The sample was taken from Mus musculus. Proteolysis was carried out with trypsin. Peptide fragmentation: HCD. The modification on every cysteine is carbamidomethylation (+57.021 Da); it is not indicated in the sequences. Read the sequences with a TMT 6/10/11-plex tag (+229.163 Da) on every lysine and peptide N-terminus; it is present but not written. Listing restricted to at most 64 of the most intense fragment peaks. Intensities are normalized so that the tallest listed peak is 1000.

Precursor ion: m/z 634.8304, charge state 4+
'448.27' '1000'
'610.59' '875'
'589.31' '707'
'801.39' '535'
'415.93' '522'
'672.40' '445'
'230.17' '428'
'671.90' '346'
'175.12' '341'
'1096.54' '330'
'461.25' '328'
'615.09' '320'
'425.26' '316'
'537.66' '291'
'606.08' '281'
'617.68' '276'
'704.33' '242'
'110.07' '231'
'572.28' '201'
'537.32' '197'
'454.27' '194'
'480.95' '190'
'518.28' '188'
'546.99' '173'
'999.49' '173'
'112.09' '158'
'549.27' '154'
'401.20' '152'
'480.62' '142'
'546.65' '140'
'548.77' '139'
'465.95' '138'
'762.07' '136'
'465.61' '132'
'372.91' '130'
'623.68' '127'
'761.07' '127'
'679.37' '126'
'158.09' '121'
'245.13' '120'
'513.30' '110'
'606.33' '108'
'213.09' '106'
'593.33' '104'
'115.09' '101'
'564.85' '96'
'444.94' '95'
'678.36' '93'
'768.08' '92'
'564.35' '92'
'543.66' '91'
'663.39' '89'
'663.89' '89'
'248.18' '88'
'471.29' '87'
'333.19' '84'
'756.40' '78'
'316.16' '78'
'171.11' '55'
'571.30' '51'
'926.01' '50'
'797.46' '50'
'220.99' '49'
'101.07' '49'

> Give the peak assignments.
175.12 [y1 +R] | 333.19 [y3 +AS] | 461.25 [y5 +GA] | 589.31 [y6 +Q] | 704.33 [y7 +D] | 801.39 [y8 +P] | 401.20 [y8++] | 999.49 [y10 +PT] | 1096.54 [y11 +P] | 548.77 [y11++] | 518.28 [b3 +SNS] | 425.26 [b7+++] | 158.09 [y1-NH3] | 245.13 [y2-NH3] | 316.16 [y3-NH3] | 571.30 [y6-H2O] | 572.28 [y6-NH3] | 564.35 [b6-NH3++] | 671.90 [b8-H3PO4++] | 101.07 [imm Q] | 112.09 [imm R-NH3] | 230.17 [cleaved tag] | 549.27 [y11++ M+1] | 564.85 [b6-NH3++ M+1] | 672.40 [b8-H3PO4++ M+1]

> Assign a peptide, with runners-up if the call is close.
SNSLRKES[+79.9663]PPTPDQGAASR
Est. probability: 95%

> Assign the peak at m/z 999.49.
That peak, m/z 999.49, is y10: the last 10 residues (PTPDQGAASR), charge 1+.

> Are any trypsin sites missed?
Yes; the enzyme missed 2, after R5 and K6.

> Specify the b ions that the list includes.
b3 and b7.